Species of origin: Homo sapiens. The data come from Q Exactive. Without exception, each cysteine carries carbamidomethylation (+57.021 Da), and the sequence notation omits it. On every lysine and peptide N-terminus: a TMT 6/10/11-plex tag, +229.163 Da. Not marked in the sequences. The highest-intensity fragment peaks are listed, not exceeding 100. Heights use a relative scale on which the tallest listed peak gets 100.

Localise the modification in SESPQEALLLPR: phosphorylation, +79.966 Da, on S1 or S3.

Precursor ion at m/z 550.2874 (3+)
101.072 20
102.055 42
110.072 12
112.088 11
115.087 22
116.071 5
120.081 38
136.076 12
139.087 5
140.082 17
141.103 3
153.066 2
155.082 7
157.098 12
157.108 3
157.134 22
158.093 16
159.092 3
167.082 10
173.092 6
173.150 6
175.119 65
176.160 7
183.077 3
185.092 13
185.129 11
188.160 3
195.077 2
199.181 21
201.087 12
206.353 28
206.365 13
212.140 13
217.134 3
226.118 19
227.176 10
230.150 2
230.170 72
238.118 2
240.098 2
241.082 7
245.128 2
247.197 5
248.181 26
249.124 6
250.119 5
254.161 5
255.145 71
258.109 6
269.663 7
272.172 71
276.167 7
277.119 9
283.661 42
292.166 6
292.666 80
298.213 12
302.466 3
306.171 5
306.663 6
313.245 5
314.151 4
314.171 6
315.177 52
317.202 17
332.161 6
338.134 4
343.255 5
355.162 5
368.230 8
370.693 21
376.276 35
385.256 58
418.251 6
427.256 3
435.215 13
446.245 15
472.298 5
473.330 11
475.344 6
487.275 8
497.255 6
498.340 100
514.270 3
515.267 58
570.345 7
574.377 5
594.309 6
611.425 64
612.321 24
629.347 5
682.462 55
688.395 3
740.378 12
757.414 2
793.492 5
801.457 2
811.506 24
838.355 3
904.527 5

Modification at S3 explains b(1) at 317.202 and b(2) at 446.245; modification at S1 does not. S3 carries the modification: SES(ph)PQEALLLPR.

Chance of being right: 99%
Matched peaks: 498.340 is y(4); 230.170 is cleaved tag; 272.172 is y(2); 255.145 is y(2)-NH3; 175.119 is y(1); 611.425 is y(5); 385.256 is y(3); 515.267 is b(3)-H3PO4; 682.462 is y(6); 102.055 is immonium E; 811.506 is y(7); 612.321 is b(4)-H3PO4; 157.134 is internal-AL-CO; 199.181 is internal-LL-CO; 101.072 is immonium Q; 226.118 is internal-PQ; 317.202 is b(1); 158.093 is y(1)-NH3; 446.245 is b(2); 298.213 is internal-ALL; 201.087 is internal-EA; 740.378 is b(5)-H3PO4; 185.129 is internal-AL; 112.088 is immonium R-NH3; 227.176 is internal-LL; 368.230 is y(3)-NH3; 173.092 is internal-EA-CO; 418.251 is a(2); 258.109 is internal-QE; 314.171 is internal-EAL; 355.162 is internal-PQE; 254.161 is y(2)-H2O; 793.492 is y(7)-H2O; 183.077 is internal-EA-H2O; 838.355 is b(5); 427.256 is internal-EALL; 157.108 is y(1)-H2O; 240.098 is internal-QE-H2O